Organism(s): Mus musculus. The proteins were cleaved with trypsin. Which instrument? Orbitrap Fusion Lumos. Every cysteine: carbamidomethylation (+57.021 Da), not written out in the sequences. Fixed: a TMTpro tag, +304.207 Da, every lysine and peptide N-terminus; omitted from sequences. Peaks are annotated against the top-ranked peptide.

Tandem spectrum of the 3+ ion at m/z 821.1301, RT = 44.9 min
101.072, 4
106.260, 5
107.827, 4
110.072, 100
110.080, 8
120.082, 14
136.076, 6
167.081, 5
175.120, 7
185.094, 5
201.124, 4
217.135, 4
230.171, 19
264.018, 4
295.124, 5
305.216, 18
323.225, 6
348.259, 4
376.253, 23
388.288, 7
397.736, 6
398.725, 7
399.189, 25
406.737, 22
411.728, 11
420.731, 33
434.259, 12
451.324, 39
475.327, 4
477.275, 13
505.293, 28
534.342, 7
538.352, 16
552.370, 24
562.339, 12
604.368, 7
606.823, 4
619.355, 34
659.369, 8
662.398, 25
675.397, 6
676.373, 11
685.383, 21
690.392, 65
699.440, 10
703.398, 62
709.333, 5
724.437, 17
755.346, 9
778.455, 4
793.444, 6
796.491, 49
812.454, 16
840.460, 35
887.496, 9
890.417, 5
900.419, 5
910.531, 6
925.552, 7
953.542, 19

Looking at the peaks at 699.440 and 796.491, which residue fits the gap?
Between the peaks lies a gap of 97.051, matching proline (P), for which the residue mass is 97.053.

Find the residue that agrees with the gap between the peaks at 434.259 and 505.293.
With a residue mass of 71.037, alanine (A) matches the gap of 71.034.

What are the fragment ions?
110.072 -> imm(H) | 120.082 -> imm(F) | 167.081 -> int. PS-H2O | 185.094 -> int. PS | 201.124 -> int. LS | 305.216 -> intact tag | 399.189 -> int. PSVD | 411.728 -> b5-H2O++ | 420.731 -> b5++ | 434.259 -> b1 | 451.324 -> y1 | 477.275 -> b6++ | 505.293 -> b2 | 552.370 -> y2 | 676.373 -> b10++ | 685.383 -> b4-H2O | 699.440 -> y3 | 703.398 -> b4 | 796.491 -> y4 | 840.460 -> b5 | 910.531 -> y5 | 925.552 -> a6 | 953.542 -> b6

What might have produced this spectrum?
1. EAPTHLPSVDLSNPFTK 99%

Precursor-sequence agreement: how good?
The expected m/z is 821.1243, making the error +7.1 ppm.

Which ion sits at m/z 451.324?
For m/z 451.324, the assignment is y1: the last residue (K), charge 1+.

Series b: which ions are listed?
b1, b2, b4, b5, b6 and b10.